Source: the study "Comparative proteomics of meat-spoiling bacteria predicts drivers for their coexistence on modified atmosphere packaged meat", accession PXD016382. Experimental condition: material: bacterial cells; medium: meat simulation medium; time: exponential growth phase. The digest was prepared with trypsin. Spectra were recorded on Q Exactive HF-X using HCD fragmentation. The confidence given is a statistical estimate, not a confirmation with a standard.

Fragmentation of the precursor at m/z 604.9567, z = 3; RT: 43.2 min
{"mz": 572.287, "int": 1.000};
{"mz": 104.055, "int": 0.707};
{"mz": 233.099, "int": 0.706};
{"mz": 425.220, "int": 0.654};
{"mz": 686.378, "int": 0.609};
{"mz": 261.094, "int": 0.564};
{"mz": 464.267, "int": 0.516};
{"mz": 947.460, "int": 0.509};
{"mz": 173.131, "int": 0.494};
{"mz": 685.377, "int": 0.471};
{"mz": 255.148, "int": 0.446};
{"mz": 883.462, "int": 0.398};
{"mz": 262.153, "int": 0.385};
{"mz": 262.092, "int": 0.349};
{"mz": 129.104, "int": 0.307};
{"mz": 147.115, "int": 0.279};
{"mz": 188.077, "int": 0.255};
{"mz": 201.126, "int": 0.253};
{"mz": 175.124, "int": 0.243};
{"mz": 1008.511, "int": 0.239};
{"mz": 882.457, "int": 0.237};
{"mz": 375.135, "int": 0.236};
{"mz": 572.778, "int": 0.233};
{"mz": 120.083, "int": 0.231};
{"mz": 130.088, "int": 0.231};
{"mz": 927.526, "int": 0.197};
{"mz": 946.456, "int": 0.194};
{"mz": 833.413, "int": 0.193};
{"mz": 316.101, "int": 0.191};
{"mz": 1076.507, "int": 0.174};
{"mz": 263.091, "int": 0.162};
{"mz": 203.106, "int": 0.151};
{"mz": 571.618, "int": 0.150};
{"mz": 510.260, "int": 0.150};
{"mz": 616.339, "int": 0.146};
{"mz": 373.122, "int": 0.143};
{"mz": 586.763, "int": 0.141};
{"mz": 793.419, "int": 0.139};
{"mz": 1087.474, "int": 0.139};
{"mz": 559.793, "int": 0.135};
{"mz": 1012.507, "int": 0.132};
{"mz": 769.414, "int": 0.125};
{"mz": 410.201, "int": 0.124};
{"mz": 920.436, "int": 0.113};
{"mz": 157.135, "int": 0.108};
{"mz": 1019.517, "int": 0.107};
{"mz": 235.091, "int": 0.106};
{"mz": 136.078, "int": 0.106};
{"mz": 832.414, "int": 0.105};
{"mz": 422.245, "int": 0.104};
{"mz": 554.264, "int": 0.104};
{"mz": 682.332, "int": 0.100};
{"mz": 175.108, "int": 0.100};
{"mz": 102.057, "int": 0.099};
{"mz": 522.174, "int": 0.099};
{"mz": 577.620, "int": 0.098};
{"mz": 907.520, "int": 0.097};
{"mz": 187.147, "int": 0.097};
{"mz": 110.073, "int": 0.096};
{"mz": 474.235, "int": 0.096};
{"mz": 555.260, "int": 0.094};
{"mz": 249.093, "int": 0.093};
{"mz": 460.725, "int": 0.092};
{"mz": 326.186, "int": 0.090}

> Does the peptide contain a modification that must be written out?
Yes, the peptide has oxidation on M3 and oxidation on M5.

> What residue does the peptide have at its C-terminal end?
Lysine, written K.

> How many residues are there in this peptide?
Length: 16 residues.

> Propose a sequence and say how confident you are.
  EGM(ox)TM(ox)IVVTHEMGFAK [secure, 99%]

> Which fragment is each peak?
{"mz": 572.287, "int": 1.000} ?;
{"mz": 104.055, "int": 0.707} Imm-M;
{"mz": 233.099, "int": 0.706} ?;
{"mz": 425.220, "int": 0.654} ?;
{"mz": 686.378, "int": 0.609} ?;
{"mz": 261.094, "int": 0.564} ?;
{"mz": 464.267, "int": 0.516} ?;
{"mz": 947.460, "int": 0.509} ?;
{"mz": 173.131, "int": 0.494} ?;
{"mz": 685.377, "int": 0.471} ?;
{"mz": 255.148, "int": 0.446} ?;
{"mz": 883.462, "int": 0.398} ?;
{"mz": 262.153, "int": 0.385} ?;
{"mz": 262.092, "int": 0.349} ?;
{"mz": 129.104, "int": 0.307} y(1)-H2O;
{"mz": 147.115, "int": 0.279} y(1);
{"mz": 188.077, "int": 0.255} ?;
{"mz": 201.126, "int": 0.253} y(2)-NH3;
{"mz": 175.124, "int": 0.243} ?;
{"mz": 1008.511, "int": 0.239} ?;
{"mz": 882.457, "int": 0.237} ?;
{"mz": 375.135, "int": 0.236} ?;
{"mz": 572.778, "int": 0.233} ?;
{"mz": 120.083, "int": 0.231} Imm-F;
{"mz": 130.088, "int": 0.231} y(1)-NH3;
{"mz": 927.526, "int": 0.197} ?;
{"mz": 946.456, "int": 0.194} ?;
{"mz": 833.413, "int": 0.193} ?;
{"mz": 316.101, "int": 0.191} b(3)-H2O;
{"mz": 1076.507, "int": 0.174} ?;
{"mz": 263.091, "int": 0.162} ?;
{"mz": 203.106, "int": 0.151} ?;
{"mz": 571.618, "int": 0.150} ?;
{"mz": 510.260, "int": 0.150} y(9)++;
{"mz": 616.339, "int": 0.146} y(11)++;
{"mz": 373.122, "int": 0.143} ?;
{"mz": 586.763, "int": 0.141} ?;
{"mz": 793.419, "int": 0.139} ?;
{"mz": 1087.474, "int": 0.139} ?;
{"mz": 559.793, "int": 0.135} y(10)++;
{"mz": 1012.507, "int": 0.132} ?;
{"mz": 769.414, "int": 0.125} ?;
{"mz": 410.201, "int": 0.124} y(7)++;
{"mz": 920.436, "int": 0.113} y(8);
{"mz": 157.135, "int": 0.108} ?;
{"mz": 1019.517, "int": 0.107} y(9);
{"mz": 235.091, "int": 0.106} ?;
{"mz": 136.078, "int": 0.106} ?;
{"mz": 832.414, "int": 0.105} ?;
{"mz": 422.245, "int": 0.104} y(4);
{"mz": 554.264, "int": 0.104} ?;
{"mz": 682.332, "int": 0.100} y(6);
{"mz": 175.108, "int": 0.100} ?;
{"mz": 102.057, "int": 0.099} a(1);
{"mz": 522.174, "int": 0.099} ?;
{"mz": 577.620, "int": 0.098} ?;
{"mz": 907.520, "int": 0.097} ?;
{"mz": 187.147, "int": 0.097} ?;
{"mz": 110.073, "int": 0.096} Imm-H;
{"mz": 474.235, "int": 0.096} ?;
{"mz": 555.260, "int": 0.094} ?;
{"mz": 249.093, "int": 0.093} ?;
{"mz": 460.725, "int": 0.092} y(8)++;
{"mz": 326.186, "int": 0.090} ?
Likely also present: MENM(ox)LFYSR [z=2] - b(2) 261.094, y(2) 262.153, y(3) 425.220, b(4) 522.174, y(4) 572.287, y(5) 685.377, y(6) 832.414, y(7) 946.456